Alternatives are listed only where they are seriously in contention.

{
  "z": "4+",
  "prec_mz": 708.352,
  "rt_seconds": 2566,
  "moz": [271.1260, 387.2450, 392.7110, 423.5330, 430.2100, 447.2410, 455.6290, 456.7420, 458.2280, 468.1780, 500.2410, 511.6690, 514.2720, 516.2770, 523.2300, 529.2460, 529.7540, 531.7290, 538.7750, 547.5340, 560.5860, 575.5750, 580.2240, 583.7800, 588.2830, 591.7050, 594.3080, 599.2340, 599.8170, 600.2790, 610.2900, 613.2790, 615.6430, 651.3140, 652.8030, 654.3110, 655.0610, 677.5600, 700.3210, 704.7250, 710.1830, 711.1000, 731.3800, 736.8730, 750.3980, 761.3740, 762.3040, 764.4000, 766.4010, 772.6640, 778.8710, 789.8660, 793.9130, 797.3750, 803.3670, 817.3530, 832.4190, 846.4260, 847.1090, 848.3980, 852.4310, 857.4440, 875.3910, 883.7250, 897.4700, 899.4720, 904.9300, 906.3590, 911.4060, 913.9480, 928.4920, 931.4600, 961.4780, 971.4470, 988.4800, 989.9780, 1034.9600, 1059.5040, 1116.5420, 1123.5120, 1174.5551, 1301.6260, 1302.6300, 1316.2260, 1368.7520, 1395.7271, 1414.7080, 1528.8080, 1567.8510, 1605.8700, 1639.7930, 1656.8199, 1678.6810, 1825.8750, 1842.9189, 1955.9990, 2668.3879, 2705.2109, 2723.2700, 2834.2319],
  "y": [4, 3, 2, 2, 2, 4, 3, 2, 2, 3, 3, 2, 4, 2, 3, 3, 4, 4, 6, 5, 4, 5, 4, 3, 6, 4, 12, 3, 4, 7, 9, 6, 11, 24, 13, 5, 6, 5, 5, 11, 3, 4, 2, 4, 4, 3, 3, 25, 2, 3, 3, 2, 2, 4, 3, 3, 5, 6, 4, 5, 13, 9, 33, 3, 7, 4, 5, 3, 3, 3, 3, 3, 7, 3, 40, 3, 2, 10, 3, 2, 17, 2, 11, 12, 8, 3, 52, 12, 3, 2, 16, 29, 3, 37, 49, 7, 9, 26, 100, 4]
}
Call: [+57.0215]-SMGGKEDLIWELLNQAQEHFGKDK
Match confidence: speculative
Other contenders: SMGGK[+57.0215]EDLIWELLNQAQEHFGKDK [speculative]
Measured neutral mass: 2829.379 Da
Annotation under the best match: y6+ at 731.38 | y9+ at 1059.50 | y11+ at 1301.63 | y11++ at 651.31 | y12+ at 1414.71 | y13++ at 764.40 | y14+ at 1656.82 | y16+ at 1956.00 | y22+++ at 852.43 | b7+ at 762.30 | b8+ at 875.39 | b9+ at 988.48 | b10+ at 1174.56 | b16+ at 1842.92 | y14-NH3+ at 1639.79 | b9-NH3+ at 971.45 | b12-NH3++ at 700.32 | b16-NH3+ at 1825.88

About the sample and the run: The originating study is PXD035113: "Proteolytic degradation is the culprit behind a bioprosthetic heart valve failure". Taxon: Homo sapiens. Protease for the digest: trypsin. Tandem mass spectra were obtained on maXis.